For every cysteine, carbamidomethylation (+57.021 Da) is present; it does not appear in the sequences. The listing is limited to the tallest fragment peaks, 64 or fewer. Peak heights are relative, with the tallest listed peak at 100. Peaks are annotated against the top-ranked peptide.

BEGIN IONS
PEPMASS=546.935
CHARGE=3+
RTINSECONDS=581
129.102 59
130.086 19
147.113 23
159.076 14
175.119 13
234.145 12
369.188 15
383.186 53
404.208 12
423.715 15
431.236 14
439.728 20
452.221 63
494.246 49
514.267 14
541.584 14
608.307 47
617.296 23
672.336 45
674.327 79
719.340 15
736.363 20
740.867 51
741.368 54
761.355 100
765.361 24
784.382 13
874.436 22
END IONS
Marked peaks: 175.12: y1 | 431.24: y3 | 617.30: y5 | 674.33: y6 | 761.36: y7 | 874.44: y8 | 672.34: y12^2+ | 740.87: y13^2+ | 494.25: y13^3+ | 784.38: y14^2+ | 159.08: b2 | 765.36: b7 | 383.19: b7^2+ | 439.73: b8^2+ | 741.37: y13^2+ isotope
Sequences that fit:
- ASHRPSELSGGEQQR	99%
PTMs: none | Molecular formula: C65H107N25O25 | Theoretical neutral mass: 1637.7870 Da | Matched intensity: 64% | Observed mass: 1637.783 Da | Residues whose order the peaks leave open: R4-E7, G11-E12

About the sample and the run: The sample under study is from Methylocystis hydrogenophila. Sample details: strain: SC2; material: cells. The proteins were cleaved with trypsin. Instrument | Q Exactive.